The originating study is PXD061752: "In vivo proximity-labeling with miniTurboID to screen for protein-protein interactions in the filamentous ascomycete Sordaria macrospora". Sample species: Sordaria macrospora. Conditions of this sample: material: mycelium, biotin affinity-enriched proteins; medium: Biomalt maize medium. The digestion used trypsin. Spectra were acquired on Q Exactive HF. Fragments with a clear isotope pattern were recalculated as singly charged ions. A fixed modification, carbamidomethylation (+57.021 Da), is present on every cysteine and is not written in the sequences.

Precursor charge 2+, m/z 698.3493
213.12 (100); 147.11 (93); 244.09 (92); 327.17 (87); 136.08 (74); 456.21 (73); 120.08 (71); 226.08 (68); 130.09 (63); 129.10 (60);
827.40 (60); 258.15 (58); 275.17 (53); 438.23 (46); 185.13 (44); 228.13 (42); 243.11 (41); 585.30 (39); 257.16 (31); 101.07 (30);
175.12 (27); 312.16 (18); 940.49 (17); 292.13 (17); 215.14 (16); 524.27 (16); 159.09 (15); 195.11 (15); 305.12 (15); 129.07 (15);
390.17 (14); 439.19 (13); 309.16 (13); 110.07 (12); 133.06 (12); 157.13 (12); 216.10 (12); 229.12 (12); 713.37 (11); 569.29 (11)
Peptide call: [+27.9949]-ALNEINQFYQK
Confidence: probable, 85%
Also possible: nothing close
Modifications: formylation on the N-terminus; Molecular formula: C63H94N16O20; Share of listed intensity explained: 88%; Bond coverage: 9 of 10; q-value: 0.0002; Protein: Alpha-S2-casein (CSN1S2, P02663); Protein's organism: Bos taurus; Precursor neutral mass: 1394.684 Da; Stretches of unproven order: A1-L2
Assigned peaks:
ion	m/z
y1	147.11
y2	275.17
y3	438.23
y4	585.30
y5	713.37
y6	827.40
y7	940.49
b2	213.12
b3	327.17
b4	456.21
b5	569.29
y1-H2O	129.10
y1-NH3	130.09
y2-H2O	257.16
y2-NH3	258.15
b2-H2O	195.11
b3-H2O	309.16
b4-NH3	439.19
a2	185.13
int(NE-CO)	216.10
int(NE-H2O)	226.08
int(LN)	228.13
int(NQ)	243.11
int(NE)	244.09
int(YQ)	292.13
Q immonium	101.07
F immonium	120.08
Y immonium	136.08